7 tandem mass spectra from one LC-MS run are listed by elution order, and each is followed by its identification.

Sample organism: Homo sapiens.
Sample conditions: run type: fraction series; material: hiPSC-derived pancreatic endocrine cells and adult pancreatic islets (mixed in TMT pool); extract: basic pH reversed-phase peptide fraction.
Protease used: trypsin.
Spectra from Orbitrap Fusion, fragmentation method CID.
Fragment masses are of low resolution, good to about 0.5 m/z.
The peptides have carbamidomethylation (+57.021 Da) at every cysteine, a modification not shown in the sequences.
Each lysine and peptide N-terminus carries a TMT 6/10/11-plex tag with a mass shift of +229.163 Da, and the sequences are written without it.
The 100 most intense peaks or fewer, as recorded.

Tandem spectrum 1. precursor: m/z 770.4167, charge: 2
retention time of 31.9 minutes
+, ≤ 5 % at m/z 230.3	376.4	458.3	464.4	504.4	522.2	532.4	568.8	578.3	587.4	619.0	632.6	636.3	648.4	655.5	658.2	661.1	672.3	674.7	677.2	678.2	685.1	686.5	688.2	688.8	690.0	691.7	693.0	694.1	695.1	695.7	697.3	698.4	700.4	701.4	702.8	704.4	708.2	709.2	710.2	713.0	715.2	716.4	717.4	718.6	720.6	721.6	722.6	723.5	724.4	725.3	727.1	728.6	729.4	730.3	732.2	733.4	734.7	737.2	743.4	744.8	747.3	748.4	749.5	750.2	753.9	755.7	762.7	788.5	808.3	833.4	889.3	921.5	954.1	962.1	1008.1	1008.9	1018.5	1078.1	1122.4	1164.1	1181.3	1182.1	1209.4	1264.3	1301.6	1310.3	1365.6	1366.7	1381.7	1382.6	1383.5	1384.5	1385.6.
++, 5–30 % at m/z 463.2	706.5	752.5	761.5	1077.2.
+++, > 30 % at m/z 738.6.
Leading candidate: TSNSLTEDSK, highly likely
Observed mass: 1538.819 Da
Interpreted peaks: 463.2 [y2]; 464.4 [y2+i]; 619.0 [b4]; 732.2 [b5]; 733.4 [b5+i]; 761.5 [prec-H2O(2+)]; 808.3 [y5]; 1077.2 [b8]; 1078.1 [b8+i]

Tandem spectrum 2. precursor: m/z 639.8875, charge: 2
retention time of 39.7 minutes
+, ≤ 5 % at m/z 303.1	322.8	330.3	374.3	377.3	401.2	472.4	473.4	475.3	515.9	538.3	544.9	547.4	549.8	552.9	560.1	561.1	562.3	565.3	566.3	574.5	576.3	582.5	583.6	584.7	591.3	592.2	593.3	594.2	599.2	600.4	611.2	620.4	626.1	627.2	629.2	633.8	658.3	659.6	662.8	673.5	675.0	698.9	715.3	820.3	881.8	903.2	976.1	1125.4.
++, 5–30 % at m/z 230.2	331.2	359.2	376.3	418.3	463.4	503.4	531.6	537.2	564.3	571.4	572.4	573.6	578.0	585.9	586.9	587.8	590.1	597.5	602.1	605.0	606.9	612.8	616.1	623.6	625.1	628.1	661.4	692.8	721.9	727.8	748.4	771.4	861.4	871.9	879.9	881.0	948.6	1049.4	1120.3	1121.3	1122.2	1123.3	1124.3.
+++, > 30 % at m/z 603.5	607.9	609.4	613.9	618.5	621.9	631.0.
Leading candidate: TSLSPTSK, almost certain
Observed mass: 1277.760 Da
Interpreted peaks: 331.2 [b1]; 376.3 [y1]; 377.3 [y1+i]; 418.3 [b2]; 463.4 [y2]; 503.4 [a3]; 618.5 [b4]; 631.0 [prec-H2O(2+)]; 661.4 [y4]; 748.4 [y5]; 948.6 [y7]

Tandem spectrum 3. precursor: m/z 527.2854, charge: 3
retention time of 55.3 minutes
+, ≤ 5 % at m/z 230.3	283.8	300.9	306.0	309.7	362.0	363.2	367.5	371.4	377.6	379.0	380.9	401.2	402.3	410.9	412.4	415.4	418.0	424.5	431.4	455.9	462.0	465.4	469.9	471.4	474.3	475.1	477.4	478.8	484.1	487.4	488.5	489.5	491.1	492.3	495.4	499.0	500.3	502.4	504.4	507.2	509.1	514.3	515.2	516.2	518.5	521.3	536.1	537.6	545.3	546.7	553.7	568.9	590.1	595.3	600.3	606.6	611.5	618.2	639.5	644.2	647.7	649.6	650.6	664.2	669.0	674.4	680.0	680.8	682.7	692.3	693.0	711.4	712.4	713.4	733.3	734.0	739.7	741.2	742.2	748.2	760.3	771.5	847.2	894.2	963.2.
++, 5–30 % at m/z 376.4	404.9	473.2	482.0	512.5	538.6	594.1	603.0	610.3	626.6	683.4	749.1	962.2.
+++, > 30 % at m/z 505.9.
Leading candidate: AGLECSDIEK, highly likely
Observed mass: 1578.834 Da
Interpreted peaks: 376.4 [y1]; 471.4 [b3]; 473.2 [b7-H2O(2+) or b7-NH3(2+)]; 538.6 [b8(2+)]; 603.0 [b9(2+) or y8-H2O(2+)]; 618.2 [y3]

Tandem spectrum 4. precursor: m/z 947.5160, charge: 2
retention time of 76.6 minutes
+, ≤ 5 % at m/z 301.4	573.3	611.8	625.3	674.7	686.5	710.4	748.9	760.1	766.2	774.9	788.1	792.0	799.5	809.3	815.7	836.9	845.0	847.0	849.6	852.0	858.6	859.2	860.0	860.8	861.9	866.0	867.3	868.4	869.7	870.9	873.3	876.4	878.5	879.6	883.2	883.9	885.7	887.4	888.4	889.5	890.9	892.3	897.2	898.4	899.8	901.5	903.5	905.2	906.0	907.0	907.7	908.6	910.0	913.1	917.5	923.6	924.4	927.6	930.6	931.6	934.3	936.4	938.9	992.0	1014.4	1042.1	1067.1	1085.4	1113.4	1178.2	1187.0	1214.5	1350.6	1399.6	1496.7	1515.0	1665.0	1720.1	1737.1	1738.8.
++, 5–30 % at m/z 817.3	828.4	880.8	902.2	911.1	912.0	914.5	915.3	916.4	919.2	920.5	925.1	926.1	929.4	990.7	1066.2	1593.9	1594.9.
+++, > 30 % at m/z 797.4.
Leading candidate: APPGGAEAGEPTTLLQR, almost certain
Observed mass: 1893.017 Da
Interpreted peaks: 797.4 [y16(2+)]; 809.3 [b7]; 828.4 [y7]; 920.5 [b9-NH3]; 1066.2 [b10]; 1067.1 [b10+i]; 1214.5 [y11]; 1399.6 [y14]; 1496.7 [y15]; 1593.9 [y16]; 1594.9 [y16+i]; 1720.1 [b16]

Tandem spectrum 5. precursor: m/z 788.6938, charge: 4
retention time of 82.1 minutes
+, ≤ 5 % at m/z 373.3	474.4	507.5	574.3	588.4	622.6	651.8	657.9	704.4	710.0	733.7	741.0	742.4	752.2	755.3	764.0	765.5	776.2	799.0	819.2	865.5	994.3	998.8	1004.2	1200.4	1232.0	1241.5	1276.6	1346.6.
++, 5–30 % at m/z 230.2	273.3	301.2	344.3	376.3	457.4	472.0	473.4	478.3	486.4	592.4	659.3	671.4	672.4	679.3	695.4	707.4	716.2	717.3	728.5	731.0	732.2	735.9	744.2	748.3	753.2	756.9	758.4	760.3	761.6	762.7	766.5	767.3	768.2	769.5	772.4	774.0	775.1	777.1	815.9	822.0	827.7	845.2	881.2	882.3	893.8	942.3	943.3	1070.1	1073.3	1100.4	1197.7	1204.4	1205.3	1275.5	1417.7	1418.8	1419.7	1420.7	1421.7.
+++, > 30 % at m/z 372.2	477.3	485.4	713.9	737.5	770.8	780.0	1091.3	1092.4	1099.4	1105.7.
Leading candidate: KFSGFSAKPNNSGEAPSSPTPK, almost certain
Observed mass: 3150.746 Da
Interpreted peaks: 376.3 [y1]; 472.0 [y7(2+)]; 473.4 [y2]; 474.4 [y2+i]; 574.3 [y3]; 671.4 [y4]; 672.4 [y4+i]; 713.9 [b14(3+)]; 717.3 [b2-NH3]; 737.5 [b15(3+)]; 758.4 [y5]; 770.8 [b8(2+)]; 942.3 [y7]; 943.3 [y7+i]; 1070.1 [b14(2+)]; 1105.7 [b15(2+)]; 1197.7 [b17(2+)]

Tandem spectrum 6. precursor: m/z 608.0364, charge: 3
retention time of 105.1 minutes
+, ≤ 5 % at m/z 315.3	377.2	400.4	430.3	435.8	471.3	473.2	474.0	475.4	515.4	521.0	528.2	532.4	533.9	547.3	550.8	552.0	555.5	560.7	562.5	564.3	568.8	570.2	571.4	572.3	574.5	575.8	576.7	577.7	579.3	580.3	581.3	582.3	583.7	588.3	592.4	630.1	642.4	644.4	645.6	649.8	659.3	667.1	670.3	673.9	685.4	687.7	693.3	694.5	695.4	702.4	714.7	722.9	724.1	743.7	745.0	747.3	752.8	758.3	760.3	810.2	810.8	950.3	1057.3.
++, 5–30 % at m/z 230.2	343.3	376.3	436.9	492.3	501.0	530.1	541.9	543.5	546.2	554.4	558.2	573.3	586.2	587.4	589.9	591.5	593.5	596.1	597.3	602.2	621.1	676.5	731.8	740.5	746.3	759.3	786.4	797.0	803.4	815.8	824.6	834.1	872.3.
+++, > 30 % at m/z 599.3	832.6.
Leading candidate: LQSSNIFTVAKR, almost certain
Observed mass: 1821.087 Da
Interpreted peaks: 315.3 [a1]; 343.3 [b1]; 471.3 [b2]; 602.2 [prec-H2O(3+)]; 676.5 [y10(2+)]; 702.4 [y4]; 740.5 [y11(2+)]; 759.3 [b5]; 760.3 [b5+i]; 824.6 [b11(2+)]; 872.3 [b6]

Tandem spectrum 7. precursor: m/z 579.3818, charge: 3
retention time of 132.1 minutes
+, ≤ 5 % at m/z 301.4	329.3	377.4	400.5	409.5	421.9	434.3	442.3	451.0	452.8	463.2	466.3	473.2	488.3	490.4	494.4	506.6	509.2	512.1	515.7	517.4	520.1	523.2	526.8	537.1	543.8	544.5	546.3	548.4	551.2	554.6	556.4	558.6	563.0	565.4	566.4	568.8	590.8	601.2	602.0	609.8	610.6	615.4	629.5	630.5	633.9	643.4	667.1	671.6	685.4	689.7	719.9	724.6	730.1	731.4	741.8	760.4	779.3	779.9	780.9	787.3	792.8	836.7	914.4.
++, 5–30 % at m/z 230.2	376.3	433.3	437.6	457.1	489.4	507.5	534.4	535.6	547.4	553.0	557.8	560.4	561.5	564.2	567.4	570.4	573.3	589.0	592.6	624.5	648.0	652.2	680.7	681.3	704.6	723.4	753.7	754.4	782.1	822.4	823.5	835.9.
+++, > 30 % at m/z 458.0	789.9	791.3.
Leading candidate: VLKDVYALK, almost certain
Observed mass: 1735.124 Da
Interpreted peaks: 329.3 [b1]; 376.3 [y1]; 377.4 [y1+i]; 442.3 [b2]; 458.0 [b4(2+)]; 489.4 [y2]; 490.4 [y2+i]; 507.5 [b5(2+)]; 560.4 [y3]; 589.0 [b6(2+)]; 624.5 [b7(2+)]; 704.6 [y8(2+)]; 723.4 [y4]; 724.6 [y4+i]; 822.4 [y5]; 823.5 [y5+i]